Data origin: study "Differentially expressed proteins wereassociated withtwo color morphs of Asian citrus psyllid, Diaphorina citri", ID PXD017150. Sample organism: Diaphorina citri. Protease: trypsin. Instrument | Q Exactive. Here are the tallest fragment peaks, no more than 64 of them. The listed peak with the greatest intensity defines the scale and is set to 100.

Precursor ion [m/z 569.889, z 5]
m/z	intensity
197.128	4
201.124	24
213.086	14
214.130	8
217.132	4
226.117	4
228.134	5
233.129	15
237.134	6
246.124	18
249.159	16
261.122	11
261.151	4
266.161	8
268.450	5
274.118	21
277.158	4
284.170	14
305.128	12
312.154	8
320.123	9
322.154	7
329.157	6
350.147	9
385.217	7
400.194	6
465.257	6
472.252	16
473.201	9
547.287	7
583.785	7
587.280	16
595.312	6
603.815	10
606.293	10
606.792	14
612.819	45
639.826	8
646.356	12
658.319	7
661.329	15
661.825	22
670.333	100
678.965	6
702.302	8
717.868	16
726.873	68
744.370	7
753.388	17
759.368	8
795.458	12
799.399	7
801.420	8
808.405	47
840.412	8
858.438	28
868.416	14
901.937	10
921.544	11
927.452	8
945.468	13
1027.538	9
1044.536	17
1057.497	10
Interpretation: VTGKPYPDVSWYIN(+0.98)GRPVLDDSTHK
Confidence: 98%
Calculated mass: 2844.4083 Da
Intensity explained: 69%
Bond coverage: 13 of 24
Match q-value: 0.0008
Protein match: LOW QUALITY PROTEIN: titin (LOC103524768, A0A3Q0IN52)
Precursor neutral mass: 2844.409 Da
Order not fixed by the main ion series: V1-T2, G3-Y6, P7-D8, V9-S10, G15-L19, H24-K25
Peak identities: 284.170: y2, 385.217: y3, 472.252: y4, 587.280: y5, 702.302: y6, 612.819: y11^2+, 670.333: y12^2+, 726.873: y13^2+, 808.405: y14^2+, 201.124: b2, 646.356: b6, 858.438: b8, 1044.536: b10, 266.161: y2-H2O, 603.815: y11-H2O^2+, 661.329: y12-H2O^2+, 661.825: y12-NH3^2+, 717.868: y13-H2O^2+, 799.399: y14-H2O^2+, 840.412: b8-H2O, 197.128: int PV, 213.086: int PD, 214.130: int GR, 233.129: int PY-CO, 246.124: int SW-CO, 261.122: int PY, 274.118: int SW, 312.154: int PDV, 322.154: int WY-CO, 329.157: int N(+0.98)GR, 350.147: int WY, 473.201: int PYPD